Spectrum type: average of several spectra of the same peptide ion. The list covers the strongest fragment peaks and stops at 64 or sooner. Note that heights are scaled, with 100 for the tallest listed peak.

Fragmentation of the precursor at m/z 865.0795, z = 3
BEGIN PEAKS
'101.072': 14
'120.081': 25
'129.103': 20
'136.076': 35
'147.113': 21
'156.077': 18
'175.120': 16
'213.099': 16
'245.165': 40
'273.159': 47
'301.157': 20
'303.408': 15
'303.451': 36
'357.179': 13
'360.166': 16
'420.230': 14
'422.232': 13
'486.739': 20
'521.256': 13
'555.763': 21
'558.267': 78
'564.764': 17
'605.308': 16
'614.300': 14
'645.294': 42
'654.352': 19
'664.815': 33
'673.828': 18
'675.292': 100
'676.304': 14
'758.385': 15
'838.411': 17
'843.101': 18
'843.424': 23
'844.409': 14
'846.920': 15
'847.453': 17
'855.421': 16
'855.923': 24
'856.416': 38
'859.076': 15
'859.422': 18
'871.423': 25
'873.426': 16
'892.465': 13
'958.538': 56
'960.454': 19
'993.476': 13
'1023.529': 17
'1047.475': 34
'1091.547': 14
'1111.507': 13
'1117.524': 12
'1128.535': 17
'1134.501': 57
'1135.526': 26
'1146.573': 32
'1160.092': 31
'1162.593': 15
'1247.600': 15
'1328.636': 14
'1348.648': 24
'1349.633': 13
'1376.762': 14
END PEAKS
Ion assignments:
* 156.077 = y1
* 213.099 = y2
* 360.166 = y3
* 558.267 = y5
* 645.294 = y6
* 758.385 = y7
* 873.426 = y8
* 960.454 = y9
* 1047.475 = y10
* 1134.501 = y11
* 1247.600 = y12
* 1348.648 = y13
* 675.292 = b5
* 871.423 = b7
* 486.739 = b8²⁺
* 673.828 = b12²⁺
* 1117.524 = b21²⁺
* 855.421 = y8-H2O
* 521.256 = b9-H2O²⁺
* 1128.535 = b10-H2O
* 564.764 = b10-H2O²⁺
* 614.300 = b11-H2O²⁺
* 1328.636 = b12-H2O
* 664.815 = b12-H2O²⁺
* 843.424 = a7
* 859.076 = precursor-H2O³⁺
* 859.422 = precursor-NH3³⁺
* 120.081 = imm(F)
* 136.076 = imm(Y)
* 676.304 = b5+i
* 1349.633 = y13+i
Interpretation: THC(cam)YIPVTSSVTLSSSDLSPTFGH
Chance of being right: 0.99
Molecular formula: C113H173N29O39S | Calculated monoisotopic mass: 2592.2166 Da | Bonds covered: 15 of 23

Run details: Organism: Escherichia coli. Precursor fragmentation: HCD.